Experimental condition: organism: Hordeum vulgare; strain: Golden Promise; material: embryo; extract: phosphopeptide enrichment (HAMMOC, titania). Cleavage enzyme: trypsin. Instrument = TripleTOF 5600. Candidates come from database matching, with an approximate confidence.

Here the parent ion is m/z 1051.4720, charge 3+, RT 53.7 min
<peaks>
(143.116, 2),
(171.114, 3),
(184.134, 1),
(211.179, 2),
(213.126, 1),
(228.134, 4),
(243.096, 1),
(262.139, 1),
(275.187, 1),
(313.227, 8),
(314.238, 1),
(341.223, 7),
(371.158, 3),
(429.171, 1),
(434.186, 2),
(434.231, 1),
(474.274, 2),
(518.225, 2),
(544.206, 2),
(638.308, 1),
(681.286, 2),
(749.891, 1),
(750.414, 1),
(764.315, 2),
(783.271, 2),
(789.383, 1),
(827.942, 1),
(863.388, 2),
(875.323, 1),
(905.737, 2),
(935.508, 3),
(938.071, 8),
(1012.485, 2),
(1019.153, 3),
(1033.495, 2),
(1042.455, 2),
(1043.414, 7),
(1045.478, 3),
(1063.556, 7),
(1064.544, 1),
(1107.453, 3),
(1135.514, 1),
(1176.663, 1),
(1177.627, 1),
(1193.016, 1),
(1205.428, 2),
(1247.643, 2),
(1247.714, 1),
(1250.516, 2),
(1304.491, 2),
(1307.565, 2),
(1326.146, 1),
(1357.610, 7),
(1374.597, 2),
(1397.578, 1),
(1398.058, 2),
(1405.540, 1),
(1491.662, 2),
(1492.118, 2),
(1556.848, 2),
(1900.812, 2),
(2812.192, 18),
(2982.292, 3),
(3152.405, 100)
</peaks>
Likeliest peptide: AVGLPTDDDM[+15.9949]GNS[+79.9663]EVGHNALGAGQIYAQGAK [70%]; or AVGLPT[+79.9663]DDDM[+15.9949]GNSEVGHNALGAGQIYAQGAK [20%]
Precursor neutral mass: 3151.394 Da
Peak assignments (first sequence):
<peaks>
(143.116, 2) "a2",
(171.114, 3) "b2",
(184.134, 1) "?",
(211.179, 2) "?",
(213.126, 1) "?",
(228.134, 4) "b3",
(243.096, 1) "?",
(262.139, 1) "?",
(275.187, 1) "?",
(313.227, 8) "a4",
(314.238, 1) "?",
(341.223, 7) "b4",
(371.158, 3) "?",
(429.171, 1) "?",
(434.186, 2) "?",
(434.231, 1) "?",
(474.274, 2) "y5",
(518.225, 2) "?",
(544.206, 2) "?",
(638.308, 1) "?",
(681.286, 2) "?",
(749.891, 1) "y15²⁺",
(750.414, 1) "y7",
(764.315, 2) "?",
(783.271, 2) "?",
(789.383, 1) "?",
(827.942, 1) "y17²⁺",
(863.388, 2) "?",
(875.323, 1) "?",
(905.737, 2) "?",
(935.508, 3) "y9",
(938.071, 8) "?",
(1012.485, 2) "y21-H3PO4²⁺",
(1019.153, 3) "?",
(1033.495, 2) "?",
(1042.455, 2) "?",
(1043.414, 7) "?",
(1045.478, 3) "p-H2O³⁺",
(1063.556, 7) "y11",
(1064.544, 1) "?",
(1107.453, 3) "?",
(1135.514, 1) "?",
(1176.663, 1) "y12",
(1177.627, 1) "?",
(1193.016, 1) "b24-H2O²⁺",
(1205.428, 2) "?",
(1247.643, 2) "?",
(1247.714, 1) "?",
(1250.516, 2) "?",
(1304.491, 2) "?",
(1307.565, 2) "y25²⁺",
(1326.146, 1) "?",
(1357.610, 7) "y27-H3PO4²⁺",
(1374.597, 2) "?",
(1397.578, 1) "y27-H2O²⁺",
(1398.058, 2) "y27-NH3²⁺",
(1405.540, 1) "?",
(1491.662, 2) "y29²⁺",
(1492.118, 2) "?",
(1556.848, 2) "?",
(1900.812, 2) "?",
(2812.192, 18) "y27",
(2982.292, 3) "y29",
(3152.405, 100) "p"
</peaks>